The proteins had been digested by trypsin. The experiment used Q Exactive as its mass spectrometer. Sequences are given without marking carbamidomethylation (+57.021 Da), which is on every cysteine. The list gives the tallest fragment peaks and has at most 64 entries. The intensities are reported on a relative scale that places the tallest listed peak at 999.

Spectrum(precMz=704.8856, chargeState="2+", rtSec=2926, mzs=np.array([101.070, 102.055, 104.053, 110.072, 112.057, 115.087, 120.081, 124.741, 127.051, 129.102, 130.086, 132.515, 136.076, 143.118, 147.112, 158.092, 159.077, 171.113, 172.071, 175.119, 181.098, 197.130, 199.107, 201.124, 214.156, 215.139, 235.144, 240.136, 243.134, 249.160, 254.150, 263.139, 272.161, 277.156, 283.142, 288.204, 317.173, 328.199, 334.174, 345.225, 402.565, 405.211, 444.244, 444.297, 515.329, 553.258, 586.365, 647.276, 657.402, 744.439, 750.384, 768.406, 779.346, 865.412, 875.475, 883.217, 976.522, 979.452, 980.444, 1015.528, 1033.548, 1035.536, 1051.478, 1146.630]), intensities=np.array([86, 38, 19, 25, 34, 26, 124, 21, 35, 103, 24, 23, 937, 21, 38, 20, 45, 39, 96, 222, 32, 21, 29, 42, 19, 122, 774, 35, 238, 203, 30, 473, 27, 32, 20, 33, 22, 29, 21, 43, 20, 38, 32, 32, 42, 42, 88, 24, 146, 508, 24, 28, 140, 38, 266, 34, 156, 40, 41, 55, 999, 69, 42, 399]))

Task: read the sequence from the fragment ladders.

The 2+ precursor ion, m/z 704.8856, has neutral mass 1407.757 Da.

y series | from C-terminus | start H2O + H+ (19.018):
y1 175.119: +156.101 = R
y2 288.204: +113.085 = L/I
y3 345.225: +57.021 = G
y4 444.297: +99.072 = V
y5 515.329: +71.032 = A
y6 586.365: +71.036 = A
y7 657.402: +71.037 = A
y8 744.439: +87.037 = S
y9 875.475: +131.036 = M
y10 976.522: +101.047 = T
y11 1033.548: +57.026 = G
y12 1146.630: +113.082 = L/I
MH+ minus the last y ion: 262.13 = possibly V + Y

From these steps alone: <262.13>LGTMSAAAVGLR. Any L could be I.

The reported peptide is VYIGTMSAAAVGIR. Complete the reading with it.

262.13 Da is VY, whose residues add up to 262.132.
The whole peptide comes to 1407.754 Da, against 1407.757 measured.

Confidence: firm, 99%
Matched peaks: y1 at 175.119, y2 at 288.204, y3 at 345.225, y4 at 444.297, y5 at 515.329, y6 at 586.365, y7 at 657.402, y8 at 744.439, y9 at 875.475, y10 at 976.522, y11 at 1033.548, y12 at 1146.630, b2 at 263.139, y1-NH3 at 158.092, y3-NH3 at 328.199, y11-H2O at 1015.528, a2 at 235.144, internal IG-CO at 143.118, internal GT at 159.077, internal IG at 171.113, internal YI-CO at 249.160, internal IGT-H2O at 254.150, internal IGT at 272.161, internal YI at 277.156, internal YIG at 334.174, imm. M at 104.053, imm. Y at 136.076